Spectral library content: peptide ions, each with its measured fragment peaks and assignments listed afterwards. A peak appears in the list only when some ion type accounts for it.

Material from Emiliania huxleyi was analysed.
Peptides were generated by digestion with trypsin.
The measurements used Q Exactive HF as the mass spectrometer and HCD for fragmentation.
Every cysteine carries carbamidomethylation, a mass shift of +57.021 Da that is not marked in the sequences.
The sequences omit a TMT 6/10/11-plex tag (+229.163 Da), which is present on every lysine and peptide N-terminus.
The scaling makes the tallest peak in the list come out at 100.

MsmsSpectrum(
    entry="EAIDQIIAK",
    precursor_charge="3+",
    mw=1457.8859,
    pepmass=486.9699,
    Mz=[101.071, 157.134, 185.129, 229.119, 230.170, 244.093, 331.218, 359.213, 359.249, 376.276, 402.255, 430.250, 447.313, 515.339, 542.331, 543.334, 560.397, 640.349, 658.361, 673.481, 758.425, 786.419, 899.503],
    relInt=[6, 8, 2, 4, 66, 9, 5, 19, 5, 67, 6, 50, 100, 5, 1, 32, 37, 2, 40, 2, 4, 24, 2],
    ion=["imm. Q", "int(AI-CO)", "int(AI)", "int(ID)", "tag ion", "int(DQ)", "a1+", "b1+", "y1-NH3+", "y1+", "a2+", "b2+", "y2+", "a3+", "y8-NH3++", "b3+", "y3+", "b4-H2O+", "b4+", "y4+", "a5+", "b5+", "b6+"]
)
Confidence: 99%

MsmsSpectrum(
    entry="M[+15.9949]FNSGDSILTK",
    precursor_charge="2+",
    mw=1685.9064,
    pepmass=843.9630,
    Mz=[120.081, 230.170, 358.265, 376.276, 377.206, 459.312, 460.277, 477.323, 572.397, 574.319, 590.408, 661.349, 703.493, 790.523, 811.962, 833.399, 920.432, 962.572, 1033.515, 1049.603, 1146.601, 1163.646],
    relInt=[3, 100, 2, 30, 4, 4, 7, 17, 4, 6, 12, 4, 4, 12, 30, 15, 7, 2, 5, 3, 4, 2],
    ion=["imm. F", "tag ion", "y1-H2O+", "y1+", "b1+", "y2-H2O+", "b2-CH4SO+", "y2+", "y3-H2O+", "b3-CH4SO+", "y3+", "b4-CH4SO+", "y4+", "y5+", "precursor-CH4SO++", "b6-CH4SO+", "b7-CH4SO+", "y7+", "b8-CH4SO+", "y8+", "b9-CH4SO+", "y9+"]
)
Confidence: 99%

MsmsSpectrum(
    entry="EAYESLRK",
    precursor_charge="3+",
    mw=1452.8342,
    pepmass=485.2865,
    Mz=[102.056, 112.087, 136.076, 230.170, 258.179, 331.218, 359.213, 366.750, 376.276, 402.255, 430.250, 515.351, 548.321, 565.319, 593.314, 628.434, 694.361, 715.466, 722.356, 791.377, 809.388],
    relInt=[5, 2, 18, 100, 3, 6, 13, 11, 34, 5, 22, 5, 4, 6, 13, 2, 2, 4, 7, 2, 5],
    ion=["imm. E", "imm. R-NH3", "imm. Y", "tag ion", "y2-NH3++", "a1+", "b1+", "y4++", "y1+", "a2+", "b2+", "y2-NH3+", "y7++", "a3+", "b3+", "y3-NH3+", "a4+", "y4-NH3+", "b4+", "b5-H2O+", "b5+"]
)
Confidence: 99%

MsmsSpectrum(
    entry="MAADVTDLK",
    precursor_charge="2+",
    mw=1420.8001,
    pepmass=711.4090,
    Mz=[115.087, 143.082, 230.170, 333.216, 359.249, 361.211, 376.276, 404.253, 432.248, 475.290, 489.360, 503.286, 604.387, 618.312, 705.434, 717.381, 804.503, 933.455, 990.564],
    relInt=[3, 3, 100, 11, 2, 20, 27, 4, 16, 2, 34, 6, 3, 29, 4, 4, 4, 12, 2],
    ion=["int(AA-CO)", "int(AA)", "tag ion", "a1+", "y1-NH3+", "b1+", "y1+", "a2+", "b2+", "a3+", "y2+", "b3+", "y3+", "b4+", "y4+", "b5+", "y5+", "b7+", "y7+"]
)
Confidence: 99%